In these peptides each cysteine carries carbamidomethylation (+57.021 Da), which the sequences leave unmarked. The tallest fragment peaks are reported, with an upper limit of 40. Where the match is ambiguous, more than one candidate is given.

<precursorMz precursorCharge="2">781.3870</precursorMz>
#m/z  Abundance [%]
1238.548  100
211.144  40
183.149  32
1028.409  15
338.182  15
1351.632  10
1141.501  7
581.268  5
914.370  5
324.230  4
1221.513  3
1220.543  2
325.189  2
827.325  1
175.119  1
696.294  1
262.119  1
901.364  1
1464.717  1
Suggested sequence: PIIPINSMDQDYR [99%]
Mass error: -0.8 ppm
Backbone bonds with an ion: 10 of 12
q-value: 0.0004
Neutral mass: 1560.759 Da
Stretches of unproven order: S7-M8, Q10-D11
Peak labels: 175.119 y1; 183.149 a2; 211.144 b2; 324.230 b3; 325.189 int(PIN); 338.182 y2; 581.268 y4; 696.294 y5; 914.370 y7; 1028.409 y8; 1141.501 y9; 1220.543 y10-H2O; 1221.513 y10-NH3; 1238.548 y10; 1351.632 y11; 1464.717 y12

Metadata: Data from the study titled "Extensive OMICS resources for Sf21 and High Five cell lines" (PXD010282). Organisms in this study: Spodoptera frugiperda and Trichoplusia ni. The protease here was trypsin. Where isotope peaks gave a fragment's charge, it was converted to its singly charged m/z.